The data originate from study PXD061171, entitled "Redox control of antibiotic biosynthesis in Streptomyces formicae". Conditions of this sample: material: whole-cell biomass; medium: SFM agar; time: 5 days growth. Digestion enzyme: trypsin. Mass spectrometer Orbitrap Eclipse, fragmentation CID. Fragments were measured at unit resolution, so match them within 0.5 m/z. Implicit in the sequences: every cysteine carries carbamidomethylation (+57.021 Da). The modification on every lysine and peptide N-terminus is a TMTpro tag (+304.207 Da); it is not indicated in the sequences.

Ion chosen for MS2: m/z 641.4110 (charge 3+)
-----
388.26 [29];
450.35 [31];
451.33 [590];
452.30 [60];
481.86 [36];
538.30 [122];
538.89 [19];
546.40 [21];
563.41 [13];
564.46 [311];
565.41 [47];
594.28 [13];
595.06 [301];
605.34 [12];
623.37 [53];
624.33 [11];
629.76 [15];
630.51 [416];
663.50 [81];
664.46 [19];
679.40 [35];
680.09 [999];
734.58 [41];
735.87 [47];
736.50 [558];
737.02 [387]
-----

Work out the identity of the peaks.
b11^2+ at 680.09; y1 at 451.33; b12^2+ at 736.50; b10^2+ at 630.51; y2 at 564.46; b9^2+ at 595.06; b8^2+ at 538.30; y3 at 663.50; y1 iso1 at 452.30; y2 iso1 at 565.41; y4 at 734.58; b7^2+ at 481.86; b4 at 679.40; y2-H2O at 546.40; y3 iso1 at 664.46

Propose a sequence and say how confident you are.
GTDTLVALLAVLK - 0.99

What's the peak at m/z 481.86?
m/z 481.86, ion b7^2+, the first 7 residues (GTDTLVA), charge 2+.